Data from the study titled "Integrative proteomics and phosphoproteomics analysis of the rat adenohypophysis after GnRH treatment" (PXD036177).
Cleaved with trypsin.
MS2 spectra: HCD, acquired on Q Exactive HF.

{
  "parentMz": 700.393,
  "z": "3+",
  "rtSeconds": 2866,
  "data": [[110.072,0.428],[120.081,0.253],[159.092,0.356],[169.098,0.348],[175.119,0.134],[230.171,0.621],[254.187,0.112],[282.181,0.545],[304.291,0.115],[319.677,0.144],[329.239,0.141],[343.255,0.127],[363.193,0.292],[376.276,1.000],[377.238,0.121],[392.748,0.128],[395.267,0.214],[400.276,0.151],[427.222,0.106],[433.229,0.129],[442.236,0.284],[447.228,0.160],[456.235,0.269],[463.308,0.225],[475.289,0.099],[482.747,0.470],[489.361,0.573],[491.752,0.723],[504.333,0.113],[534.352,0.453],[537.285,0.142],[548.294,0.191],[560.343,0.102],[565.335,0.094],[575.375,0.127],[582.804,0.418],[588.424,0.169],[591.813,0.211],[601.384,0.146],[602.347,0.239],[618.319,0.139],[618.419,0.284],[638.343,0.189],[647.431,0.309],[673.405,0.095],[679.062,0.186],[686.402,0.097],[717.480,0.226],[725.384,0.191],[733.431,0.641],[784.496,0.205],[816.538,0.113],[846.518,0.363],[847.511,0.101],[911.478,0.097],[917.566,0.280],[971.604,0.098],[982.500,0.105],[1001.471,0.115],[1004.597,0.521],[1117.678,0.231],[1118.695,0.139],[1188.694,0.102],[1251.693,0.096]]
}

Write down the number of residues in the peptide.
15 residues in total.

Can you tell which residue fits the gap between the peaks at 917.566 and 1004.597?
Here the gap is 87.031, a match for serine (S) with its residue mass of 87.032.

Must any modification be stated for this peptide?
Yes, the peptide bears a TMT 6/10/11-plex tag on the N-terminus and a TMT 6/10/11-plex tag on K15.

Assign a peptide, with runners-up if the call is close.
[TMT6plex]-VDGHSWALSAIDELK[TMT6plex] (prob. 99%)

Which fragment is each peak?
376.276 = y1, 489.361 = y2, 733.431 = y4, 846.518 = y5, 917.566 = y6, 1004.597 = y7, 1117.678 = y8, 1188.694 = y9, 329.239 = b1, 638.343 = b4, 319.677 = b4^2, 725.384 = b5, 363.193 = b5^2, 456.235 = b6^2, 982.500 = b7, 491.752 = b7^2, 548.294 = b8^2, 591.813 = b9^2, 601.384 = y3-17, 447.228 = b6-18^2, 482.747 = b7-18^2, 582.804 = b9-18^2, 618.319 = b10-18^2, 110.072 = Imm-H, 159.092 = Imm-W, 230.171 = tag ion

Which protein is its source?
Nuclear pore complex protein Nup155 (Nup155, P37199), residues 453 to 467.

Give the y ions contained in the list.
y1, y2, y4, y5, y6, y7, y8 and y9.

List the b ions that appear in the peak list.
b1, b4, b5, b6, b7, b8 and b9.

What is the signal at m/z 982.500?
The peak at m/z 982.500 is b7: the first 7 residues (VDGHSWA), charge 1+.